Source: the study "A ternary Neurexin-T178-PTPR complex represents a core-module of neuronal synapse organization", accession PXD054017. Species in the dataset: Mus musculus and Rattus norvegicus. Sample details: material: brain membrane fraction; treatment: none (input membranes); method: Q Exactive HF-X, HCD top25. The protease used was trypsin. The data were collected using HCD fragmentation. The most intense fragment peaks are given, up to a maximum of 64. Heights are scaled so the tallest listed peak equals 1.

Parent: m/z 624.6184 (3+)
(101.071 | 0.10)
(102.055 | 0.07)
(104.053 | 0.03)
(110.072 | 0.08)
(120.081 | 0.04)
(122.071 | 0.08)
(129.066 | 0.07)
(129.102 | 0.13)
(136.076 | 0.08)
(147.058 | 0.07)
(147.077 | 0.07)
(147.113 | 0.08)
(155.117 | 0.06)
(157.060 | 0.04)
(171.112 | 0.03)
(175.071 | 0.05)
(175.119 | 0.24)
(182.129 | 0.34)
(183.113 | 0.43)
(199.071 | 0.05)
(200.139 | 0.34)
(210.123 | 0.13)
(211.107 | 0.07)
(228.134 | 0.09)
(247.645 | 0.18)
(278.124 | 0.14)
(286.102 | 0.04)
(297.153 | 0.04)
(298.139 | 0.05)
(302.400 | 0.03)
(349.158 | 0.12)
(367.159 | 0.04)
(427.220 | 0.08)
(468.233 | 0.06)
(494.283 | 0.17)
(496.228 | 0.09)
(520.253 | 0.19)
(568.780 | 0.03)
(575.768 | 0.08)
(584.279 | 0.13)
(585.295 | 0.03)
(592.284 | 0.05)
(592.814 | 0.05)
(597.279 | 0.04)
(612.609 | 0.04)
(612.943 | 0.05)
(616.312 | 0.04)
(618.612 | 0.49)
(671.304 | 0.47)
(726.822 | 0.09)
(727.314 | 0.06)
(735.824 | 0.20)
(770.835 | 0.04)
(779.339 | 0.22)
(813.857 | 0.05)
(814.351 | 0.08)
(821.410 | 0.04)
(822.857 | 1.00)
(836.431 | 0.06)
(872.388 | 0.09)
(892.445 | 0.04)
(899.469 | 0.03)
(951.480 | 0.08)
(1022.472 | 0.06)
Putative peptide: QVSSEC[+71.0371]QGEMLDYRR [90%]
Mods: propionamide on C6; Monoisotopic mass: 1870.8302 Da; Intensity explained: 67%; Bond coverage: 10 of 14; Neutral mass: 1870.833 Da; Stretches of unproven order: G8-E9, M10-D12, Y13-R14
Assigned peaks: 101.071 is a1, 102.055 is imm E, 104.053 is imm M, 136.076 is imm Y, 147.077 is int(SS-CO), 157.060 is int(SS-H2O), 175.071 is int(SS), 175.119 is y1, 200.139 is a2, 210.123 is b2-H2O, 211.107 is b2-NH3, 228.134 is b2, 247.645 is y3(2+), 297.153 is b3-H2O, 298.139 is b3-NH3, 427.220 is y6(2+), 494.283 is y3, 520.253 is y8(2+), 575.768 is y9-NH3(2+), 584.279 is y9(2+), 592.284 is y4-NH3, 618.612 is precursor-H2O(3+), 671.304 is y10(2+), 726.822 is y11-H2O(2+), 727.314 is y11-NH3(2+), 735.824 is y11(2+), 779.339 is y12(2+), 813.857 is y13-H2O(2+), 814.351 is y13-NH3(2+), 822.857 is y13(2+), 872.388 is y14(2+), 1022.472 is y8-NH3